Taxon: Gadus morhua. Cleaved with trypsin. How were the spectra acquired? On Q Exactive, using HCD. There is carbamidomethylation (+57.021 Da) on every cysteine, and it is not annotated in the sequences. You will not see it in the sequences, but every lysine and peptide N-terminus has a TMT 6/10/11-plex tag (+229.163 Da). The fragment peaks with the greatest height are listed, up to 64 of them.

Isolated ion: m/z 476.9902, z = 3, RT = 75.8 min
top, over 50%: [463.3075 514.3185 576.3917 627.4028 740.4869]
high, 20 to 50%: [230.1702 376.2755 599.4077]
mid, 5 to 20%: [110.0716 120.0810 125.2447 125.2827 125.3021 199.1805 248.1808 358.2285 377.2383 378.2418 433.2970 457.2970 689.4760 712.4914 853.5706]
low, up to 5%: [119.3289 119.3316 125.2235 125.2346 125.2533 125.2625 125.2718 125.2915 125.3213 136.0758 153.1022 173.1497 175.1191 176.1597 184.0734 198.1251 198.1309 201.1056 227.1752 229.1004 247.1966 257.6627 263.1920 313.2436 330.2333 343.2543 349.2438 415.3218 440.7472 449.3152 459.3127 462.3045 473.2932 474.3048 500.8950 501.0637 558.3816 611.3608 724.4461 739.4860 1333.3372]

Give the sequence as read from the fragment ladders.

The precursor ion at m/z 476.9902 carries charge 3+, so its neutral mass is 1427.949 Da.

Here is the y series, read from the C-terminus and starting from water plus a proton (19.018):
y1 376.2755: +357.2577 = K(+229.16)
y2 463.3075: +87.0320 = S
y3 576.3917: +113.0842 = L/I
y4 689.4760: +113.0843 = L/I
Subtract the last y ion from the whole peptide (MH+): 739.48 = an unassigned stretch

b series, reading in from the N-terminus, initial value a proton (1.007):
b1 358.2285: +357.2212 = Q with the terminal +229.16
b2 457.2970: +99.0685 = V
b3 514.3185: +57.0215 = G
b4 627.4028: +113.0843 = L/I
b5 740.4869: +113.0841 = L/I
b6 853.5706: +113.0837 = L/I
MH+ less water exceeds the last b ion by 557.37, corresponding to an unassigned stretch

The peptide in the match is QVGLLLLSK, at 1427.948 Da by calculation. The mass differences alone cannot distinguish L from I.

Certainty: 0.99
Assigned peaks: 376.2755 is y1; 463.3075 is y2; 576.3917 is y3; 689.4760 is y4; 358.2285 is b1; 457.2970 is b2; 514.3185 is b3; 627.4028 is b4; 740.4869 is b5; 853.5706 is b6; 558.3816 is y3-H2O; 449.3152 is y6-H2O^2; 330.2333 is a1; 599.4077 is a4; 712.4914 is a5; 199.1805 is internal LL-CO; 227.1752 is internal LL; 230.1702 is tag ion